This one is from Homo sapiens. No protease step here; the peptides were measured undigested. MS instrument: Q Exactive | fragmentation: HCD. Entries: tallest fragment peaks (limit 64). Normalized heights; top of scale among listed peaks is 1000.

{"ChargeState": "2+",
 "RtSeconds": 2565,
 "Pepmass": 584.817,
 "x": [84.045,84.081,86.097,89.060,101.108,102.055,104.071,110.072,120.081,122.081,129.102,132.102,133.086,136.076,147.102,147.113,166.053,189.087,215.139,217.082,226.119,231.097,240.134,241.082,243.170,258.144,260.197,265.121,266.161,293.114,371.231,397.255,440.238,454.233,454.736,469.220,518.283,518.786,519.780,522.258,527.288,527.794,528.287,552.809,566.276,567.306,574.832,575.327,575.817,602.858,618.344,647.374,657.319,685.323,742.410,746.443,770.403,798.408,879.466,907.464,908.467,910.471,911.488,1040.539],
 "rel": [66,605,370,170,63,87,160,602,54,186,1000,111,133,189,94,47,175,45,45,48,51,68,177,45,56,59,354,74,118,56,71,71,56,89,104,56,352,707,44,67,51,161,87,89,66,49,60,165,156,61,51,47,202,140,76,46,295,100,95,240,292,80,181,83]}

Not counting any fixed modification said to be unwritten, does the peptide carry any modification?
Reportable modification: yes; oxidation on M9.

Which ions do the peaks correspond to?
84.081 (immonium K-NH3), 86.097 (immonium L/I), 136.076 (immonium Y), 911.488 (y7), 240.134 (b2-H2O), 166.053 (y1), 575.817 (p-H2O++), 685.323 (y5), 798.408 (y6), 102.055 (immonium E), 1040.539 (y8), 265.121 (y2), 371.231 (b3), 522.258 (y4), 84.045 (immonium E-H2O), 101.108 (a1), 258.144 (b2), 647.374 (b5)

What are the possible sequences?
KELIYKEVM(ox) [99%]

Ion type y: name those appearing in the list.
y1, y2, y4, y5, y6, y7 and y8.

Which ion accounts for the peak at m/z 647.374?
That's b5 at m/z 647.374, in other words the first 5 residues (KELIY), charge 1+.

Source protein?
Mitogen-activated protein kinase 8 (MAPK8, P45983), residues 353 to 361 (shared; other genes: 2).

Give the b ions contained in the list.
b2, b3 and b5.